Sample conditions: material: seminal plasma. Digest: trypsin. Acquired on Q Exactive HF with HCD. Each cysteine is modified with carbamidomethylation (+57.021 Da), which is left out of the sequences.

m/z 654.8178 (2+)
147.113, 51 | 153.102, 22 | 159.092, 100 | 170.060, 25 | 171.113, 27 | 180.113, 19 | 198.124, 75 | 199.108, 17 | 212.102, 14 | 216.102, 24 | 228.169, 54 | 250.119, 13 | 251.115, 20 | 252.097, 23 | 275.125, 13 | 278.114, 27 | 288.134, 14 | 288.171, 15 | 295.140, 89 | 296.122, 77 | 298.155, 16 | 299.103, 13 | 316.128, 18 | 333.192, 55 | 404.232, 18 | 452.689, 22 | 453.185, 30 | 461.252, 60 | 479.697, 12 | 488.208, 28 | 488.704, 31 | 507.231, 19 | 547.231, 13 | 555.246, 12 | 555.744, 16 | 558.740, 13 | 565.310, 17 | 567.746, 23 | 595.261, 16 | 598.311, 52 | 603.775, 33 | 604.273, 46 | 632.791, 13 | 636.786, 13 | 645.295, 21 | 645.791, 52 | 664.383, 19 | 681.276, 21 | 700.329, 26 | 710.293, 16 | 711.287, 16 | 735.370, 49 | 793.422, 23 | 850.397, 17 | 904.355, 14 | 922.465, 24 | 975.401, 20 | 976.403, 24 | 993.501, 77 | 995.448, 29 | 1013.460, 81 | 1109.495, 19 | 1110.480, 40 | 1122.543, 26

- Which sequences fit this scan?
  WEAEEVYVQR
Confidence in the match: 99%
Close rivals: nothing close

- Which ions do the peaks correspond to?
  159.092,immonium W
288.134,a2
316.128,b2
565.310,y4
664.383,y5
793.422,y6
922.465,y7
993.501,y8
1122.543,y9

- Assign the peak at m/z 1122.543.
  At m/z 1122.543: y9, corresponding to the last 9 residues (EAEEVYVQR), charge 1+.